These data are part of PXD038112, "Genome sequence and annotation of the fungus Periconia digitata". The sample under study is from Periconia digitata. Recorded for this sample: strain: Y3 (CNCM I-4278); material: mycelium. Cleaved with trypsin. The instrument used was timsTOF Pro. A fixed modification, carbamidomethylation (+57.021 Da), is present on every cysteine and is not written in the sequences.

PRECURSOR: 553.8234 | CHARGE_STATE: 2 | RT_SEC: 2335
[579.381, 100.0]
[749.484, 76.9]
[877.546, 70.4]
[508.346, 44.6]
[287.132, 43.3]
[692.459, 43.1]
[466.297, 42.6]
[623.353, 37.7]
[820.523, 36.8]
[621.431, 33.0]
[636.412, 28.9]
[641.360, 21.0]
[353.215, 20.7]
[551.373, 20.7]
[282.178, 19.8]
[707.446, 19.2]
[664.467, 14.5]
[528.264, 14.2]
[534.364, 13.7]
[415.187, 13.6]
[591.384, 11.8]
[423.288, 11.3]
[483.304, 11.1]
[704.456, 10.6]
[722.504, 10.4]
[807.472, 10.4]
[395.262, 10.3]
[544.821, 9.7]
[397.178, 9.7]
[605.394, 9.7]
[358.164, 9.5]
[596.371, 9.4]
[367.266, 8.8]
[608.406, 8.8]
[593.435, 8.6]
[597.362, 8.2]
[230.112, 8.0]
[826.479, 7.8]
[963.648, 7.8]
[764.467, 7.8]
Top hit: APIALLLGAGPN (confidence 0.99)
Modifications: none; Elemental formula: C51H87N13O14; Mass error: -15.6 ppm; Explained intensity: 68%; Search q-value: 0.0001; Protein: Short-chain dehydrogenase (PDIGIT_LOCUS15267, A0A9W4XRY8); Measured neutral mass: 1105.632 Da; Peptide ends: one end was not made by the enzyme
Marked peaks: 230.11 -> y2, 282.18 -> b3, 287.13 -> y3, 353.22 -> b4, 358.16 -> y4, 395.26 -> int. PIAL, 415.19 -> y5, 466.30 -> b5, 508.35 -> int. PIALL, 544.82 -> parent-H2O++, 579.38 -> b6, 621.43 -> int. PIALLL, 641.36 -> y7, 664.47 -> a7, 692.46 -> b7, 749.48 -> b8, 820.52 -> b9, 877.55 -> b10